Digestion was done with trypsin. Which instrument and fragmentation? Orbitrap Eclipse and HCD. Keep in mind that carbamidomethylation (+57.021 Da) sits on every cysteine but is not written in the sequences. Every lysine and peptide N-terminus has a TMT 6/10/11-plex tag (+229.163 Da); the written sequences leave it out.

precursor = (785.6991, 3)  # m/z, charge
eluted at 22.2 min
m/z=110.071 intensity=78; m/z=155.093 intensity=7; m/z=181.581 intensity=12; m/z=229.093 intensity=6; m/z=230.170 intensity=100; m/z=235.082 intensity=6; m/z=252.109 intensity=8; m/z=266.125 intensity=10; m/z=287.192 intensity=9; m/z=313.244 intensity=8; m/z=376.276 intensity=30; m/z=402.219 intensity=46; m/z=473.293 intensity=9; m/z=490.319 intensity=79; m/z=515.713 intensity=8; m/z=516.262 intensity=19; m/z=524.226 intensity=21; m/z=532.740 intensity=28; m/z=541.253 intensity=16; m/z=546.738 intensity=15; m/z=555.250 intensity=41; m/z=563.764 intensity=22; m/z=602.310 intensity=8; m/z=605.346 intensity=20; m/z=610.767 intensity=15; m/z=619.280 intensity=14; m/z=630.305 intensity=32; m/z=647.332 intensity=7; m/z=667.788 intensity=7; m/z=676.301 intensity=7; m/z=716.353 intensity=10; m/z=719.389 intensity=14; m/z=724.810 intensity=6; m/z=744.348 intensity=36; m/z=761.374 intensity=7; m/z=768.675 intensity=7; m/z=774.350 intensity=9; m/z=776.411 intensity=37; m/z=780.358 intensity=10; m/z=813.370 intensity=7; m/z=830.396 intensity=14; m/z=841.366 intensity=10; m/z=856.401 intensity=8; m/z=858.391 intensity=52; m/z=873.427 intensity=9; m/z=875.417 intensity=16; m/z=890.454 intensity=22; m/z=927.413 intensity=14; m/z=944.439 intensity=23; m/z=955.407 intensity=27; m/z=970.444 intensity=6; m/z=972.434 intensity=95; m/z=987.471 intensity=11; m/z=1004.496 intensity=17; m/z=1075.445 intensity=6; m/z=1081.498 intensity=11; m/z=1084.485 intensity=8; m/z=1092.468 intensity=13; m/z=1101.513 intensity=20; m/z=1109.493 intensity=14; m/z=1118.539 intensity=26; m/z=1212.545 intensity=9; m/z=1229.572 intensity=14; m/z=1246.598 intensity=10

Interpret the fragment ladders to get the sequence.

The 3+ precursor ion, m/z 785.6991, has neutral mass 2354.075 Da.

y ions read from the C-terminal end; the starting point is water plus a proton (19.018):
y1 376.276: +357.258 = K(+229.16)
y2 490.319: +114.043 = N
y3 605.346: +115.027 = D
y4 719.389: +114.043 = N
y5 776.411: +57.022 = G
y6 890.454: +114.043 = N
y7 1004.496: +114.042 = N
y8 1118.539: +114.043 = N
y9 1246.598: +128.059 = Q
Final y -> MH+: 1108.48 = a gap, not read here

b ladder as read from the N-terminus, with a proton (1.007) as the base:
b1 287.192: +286.185 = G with the terminal +229.16
b2 402.219: +115.027 = D
b3 516.262: +114.043 = N
b4 630.305: +114.043 = N
b5 744.348: +114.043 = N
b6 858.391: +114.043 = N
b7 972.434: +114.043 = N
b8 1109.493: +137.059 = H

The match is GDNNNNNHQNNNGNDNK (calculated mass 2354.075 Da).

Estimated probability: 99%
Marked peaks: imm(H) (110.071); int. NN (229.093); intact tag (230.170); int. NH (252.109); int. HQ (266.125); b_1 (287.192); y_1 (376.276); b_2 (402.219); y_2-17 (473.293); y_2 (490.319); b_3 (516.262); b_8-17^2 (546.738); b_8^2 (555.250); a_4 (602.310); y_3 (605.346); b_9-17^2 (610.767); b_9^2 (619.280); b_4 (630.305); b_10-17^2 (667.788); b_10^2 (676.301); a_5 (716.353); y_4 (719.389); b_11-17^2 (724.810); b_5 (744.348); y_5 (776.411); a_6 (830.396); b_6-17 (841.366); b_6 (858.391); y_6-17 (873.427); y_6 (890.454); a_7 (944.439); b_7-17 (955.407); b_7 (972.434); y_7-17 (987.471); y_7 (1004.496); a_8 (1081.498); b_8-17 (1092.468); y_8-17 (1101.513); b_8 (1109.493); y_8 (1118.539); y_9-17 (1229.572); y_9 (1246.598)